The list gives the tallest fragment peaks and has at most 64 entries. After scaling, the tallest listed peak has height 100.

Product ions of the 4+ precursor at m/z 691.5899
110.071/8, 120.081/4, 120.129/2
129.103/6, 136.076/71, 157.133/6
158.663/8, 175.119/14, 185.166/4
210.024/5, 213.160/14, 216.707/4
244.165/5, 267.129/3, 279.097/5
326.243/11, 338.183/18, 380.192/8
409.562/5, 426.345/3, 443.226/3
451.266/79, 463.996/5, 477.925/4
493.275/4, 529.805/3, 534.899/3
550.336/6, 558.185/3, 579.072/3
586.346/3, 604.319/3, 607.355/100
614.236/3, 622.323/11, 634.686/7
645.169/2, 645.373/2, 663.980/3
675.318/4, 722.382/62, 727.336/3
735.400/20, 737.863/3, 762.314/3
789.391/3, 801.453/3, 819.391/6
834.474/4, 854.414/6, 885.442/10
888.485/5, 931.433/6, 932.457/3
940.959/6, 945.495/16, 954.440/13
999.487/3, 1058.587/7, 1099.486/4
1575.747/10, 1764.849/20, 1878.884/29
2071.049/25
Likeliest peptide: ELHIEIVSSPHYSTNGNYDGVLYR (99%)
Modifications: none
Theoretical neutral mass: 2762.3300 Da
Intensity explained: 70%
Bond coverage: 14 of 23
From protein: Peroxisomal ATPase PEX6 (PEX6, Q13608)
Position in protein: 320-343
Precursor neutral mass: 2762.330 Da
Order not shown by the fragments: E1-H3, S8-N15
Ions assigned:
110.071/8 (immonium H), 120.081/4 (n/a), 120.129/2 (n/a)
129.103/6 (n/a), 136.076/71 (immonium Y), 157.133/6 (n/a)
158.663/8 (n/a), 175.119/14 (y1), 185.166/4 (int. IV-CO)
210.024/5 (n/a), 213.160/14 (int. IV), 216.707/4 (n/a)
244.165/5 (n/a), 267.129/3 (n/a), 279.097/5 (int. YD)
326.243/11 (n/a), 338.183/18 (y2), 380.192/8 (b3)
409.562/5 (n/a), 426.345/3 (n/a), 443.226/3 (y7++)
451.266/79 (y3), 463.996/5 (n/a), 477.925/4 (n/a)
493.275/4 (b4), 529.805/3 (n/a), 534.899/3 (n/a)
550.336/6 (y4), 558.185/3 (n/a), 579.072/3 (n/a)
586.346/3 (n/a), 604.319/3 (n/a), 607.355/100 (y5)
614.236/3 (n/a), 622.323/11 (b5), 634.686/7 (n/a)
645.169/2 (n/a), 645.373/2 (n/a), 663.980/3 (n/a)
675.318/4 (n/a), 722.382/62 (y6), 727.336/3 (n/a)
735.400/20 (b6), 737.863/3 (b13-H2O++), 762.314/3 (n/a)
789.391/3 (n/a), 801.453/3 (n/a), 819.391/6 (n/a)
834.474/4 (b7), 854.414/6 (b15++), 885.442/10 (y7)
888.485/5 (n/a), 931.433/6 (b17-NH3++), 932.457/3 (n/a)
940.959/6 (n/a), 945.495/16 (n/a), 954.440/13 (n/a)
999.487/3 (y8), 1058.587/7 (n/a), 1099.486/4 (n/a)
1575.747/10 (n/a), 1764.849/20 (b16), 1878.884/29 (b17)
2071.049/25 (n/a)

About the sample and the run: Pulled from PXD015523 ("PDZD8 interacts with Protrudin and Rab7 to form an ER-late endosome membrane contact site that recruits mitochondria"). The sample was prepared from Homo sapiens. The sample: strain: HCT116; material: cells; treatment: DSP crosslinking; extract: immunoprecipitation, on-bead tryptic digest. The proteins were cleaved with trypsin. Recorded on Q Exactive Plus. Processing: isotope clusters collapsed and converted to charge 1; other peaks left as measured.